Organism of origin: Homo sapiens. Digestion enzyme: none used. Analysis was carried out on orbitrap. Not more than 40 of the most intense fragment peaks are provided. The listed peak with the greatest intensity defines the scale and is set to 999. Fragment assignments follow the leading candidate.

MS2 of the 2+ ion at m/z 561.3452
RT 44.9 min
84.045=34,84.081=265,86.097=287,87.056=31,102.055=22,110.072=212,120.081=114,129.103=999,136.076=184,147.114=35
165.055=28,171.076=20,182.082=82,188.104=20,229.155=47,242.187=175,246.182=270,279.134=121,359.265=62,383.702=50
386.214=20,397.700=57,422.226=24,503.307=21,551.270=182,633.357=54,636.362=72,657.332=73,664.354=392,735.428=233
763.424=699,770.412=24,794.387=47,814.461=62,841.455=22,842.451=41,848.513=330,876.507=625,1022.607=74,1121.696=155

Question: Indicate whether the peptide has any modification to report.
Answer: No, none.

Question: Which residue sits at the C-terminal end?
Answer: Valine (V).

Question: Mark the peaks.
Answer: 246.182 = y2 +KV | 359.265 = y3 +L | 422.226 = b3 +RQH | 551.270 = b4 +E | 664.354 = b5 +I | 763.424 = b6 +V | 876.507 = b7 +L | 229.155 = y2-NH3 | 636.362 = a5 | 735.428 = a6 | 848.513 = a7 | 242.187 = int. LK | 84.045 = E-H2O immonium | 84.081 = K-NH3 immonium | 86.097 = L/I immonium | 102.055 = E immonium | 110.072 = H immonium

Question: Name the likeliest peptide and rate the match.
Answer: RQHEIVLKV
Est. probability: 99%

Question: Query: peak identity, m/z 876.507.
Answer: m/z 876.507 is due to b7, that is, the first 7 residues (RQHEIVL), charge 1+.

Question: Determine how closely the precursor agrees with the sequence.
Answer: m/z calculated: 561.3431. Resulting error: +3.7 ppm.